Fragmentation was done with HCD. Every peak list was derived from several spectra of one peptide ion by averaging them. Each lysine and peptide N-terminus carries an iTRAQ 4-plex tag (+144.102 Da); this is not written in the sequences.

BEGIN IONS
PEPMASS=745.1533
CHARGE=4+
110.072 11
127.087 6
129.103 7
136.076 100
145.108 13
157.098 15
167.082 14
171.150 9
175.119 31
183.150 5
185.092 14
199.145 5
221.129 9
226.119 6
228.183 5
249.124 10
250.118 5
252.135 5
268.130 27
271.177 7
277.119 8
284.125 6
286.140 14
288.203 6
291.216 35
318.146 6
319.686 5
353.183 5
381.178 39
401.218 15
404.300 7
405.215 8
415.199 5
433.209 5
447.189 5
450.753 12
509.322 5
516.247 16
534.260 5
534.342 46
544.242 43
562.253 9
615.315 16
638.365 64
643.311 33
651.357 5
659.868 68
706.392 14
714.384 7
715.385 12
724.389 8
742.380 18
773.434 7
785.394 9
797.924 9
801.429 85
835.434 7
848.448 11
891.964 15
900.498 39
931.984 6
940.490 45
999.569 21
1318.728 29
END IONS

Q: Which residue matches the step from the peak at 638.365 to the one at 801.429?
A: The step is 163.064; tyrosine (Y) has residue mass 163.063 and matches it.

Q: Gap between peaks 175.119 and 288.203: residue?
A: They sit 113.084 apart, and that matches leucine or isoleucine (L/I) (residue mass 113.084).

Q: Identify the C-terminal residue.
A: R (arginine).

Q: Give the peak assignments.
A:
y1+	175.12
y2+	288.20
y4+	534.34
y6+	706.39
y7+	835.43
y10+	1318.73
y10++	659.87
y11++	724.39
y12++	797.92
y13++	848.45
y14++	891.96
y15++	940.49
b4+	509.32
b5+	638.37
b6+	801.43
b7+	900.50
b8+	999.57
y2-NH3+	271.18
y10-NH3++	651.36
y11-H2O++	715.39
y15-NH3++	931.98
a6+	773.43
PS-CO internal	157.10
PS-H2O internal	167.08
VV-CO internal	171.15
PS internal	185.09
VV internal	199.15
TF-CO internal	221.13
TF internal	249.12
PPG internal	252.14
PST-H2O internal	268.13
FE internal	277.12
PGE internal	284.13
PST internal	286.14
PPGE internal	381.18
PSTF internal	433.21
PGEY internal	447.19
PPGEY internal	544.24
PSTFE internal	562.25
PPGEYV internal	643.31
PNKEGD internal	785.39
imm. Y	136.08
whole tag	145.11

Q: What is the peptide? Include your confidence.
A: LPPGEYVVVPSTFEPNKEGDFVLR - 0.99

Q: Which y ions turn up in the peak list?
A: y1, y2, y4, y6, y7, y10, y11, y12, y13, y14 and y15.

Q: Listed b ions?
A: b4, b5, b6, b7 and b8.

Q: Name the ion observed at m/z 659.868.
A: mz=659.868; ion=y10++; description=the last 10 residues (PNKEGDFVLR), charge 2+